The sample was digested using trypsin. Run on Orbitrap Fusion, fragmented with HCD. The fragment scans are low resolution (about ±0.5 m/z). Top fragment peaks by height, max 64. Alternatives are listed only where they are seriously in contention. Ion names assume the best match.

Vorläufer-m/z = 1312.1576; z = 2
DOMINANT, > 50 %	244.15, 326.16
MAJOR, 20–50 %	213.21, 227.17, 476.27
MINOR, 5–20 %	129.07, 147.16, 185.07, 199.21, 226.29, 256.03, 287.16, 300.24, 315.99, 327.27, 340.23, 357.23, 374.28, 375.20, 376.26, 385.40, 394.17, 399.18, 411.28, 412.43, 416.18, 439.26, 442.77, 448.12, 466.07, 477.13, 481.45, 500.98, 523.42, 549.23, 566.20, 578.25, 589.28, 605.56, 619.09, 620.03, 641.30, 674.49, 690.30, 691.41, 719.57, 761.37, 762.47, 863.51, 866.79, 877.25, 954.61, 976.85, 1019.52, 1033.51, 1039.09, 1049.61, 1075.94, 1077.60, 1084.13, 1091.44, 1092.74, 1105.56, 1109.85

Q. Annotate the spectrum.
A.
| m/z | ion |
|---|---|
| 147.16 | y1 |
| 244.15 | y2 |
| 375.20 | y3 |
| 476.27 | y4 |
| 589.28 | y5 |
| 690.30 | y6 |
| 761.37 | y7 |
| 1091.44 | y10 |
| 1049.61 | y20++ |
| 213.21 | b2 |
| 326.16 | b3 |
| 439.26 | b4 |
| 641.30 | b6 |
| 129.07 | y1-H2O |
| 357.23 | y3-H2O |
| 185.07 | a2 |
| 411.28 | a4 |
| 477.13 | y4 13C |
| 762.47 | y7 13C |

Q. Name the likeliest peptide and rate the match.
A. VILISDYDGIEAAGDGC[+57.0215]IATITMPK
Posterior probability: 99%
Other candidates: none in contention

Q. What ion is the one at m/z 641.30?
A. That's b6 at m/z 641.30, in other words the first 6 residues (VILISD), charge 1+.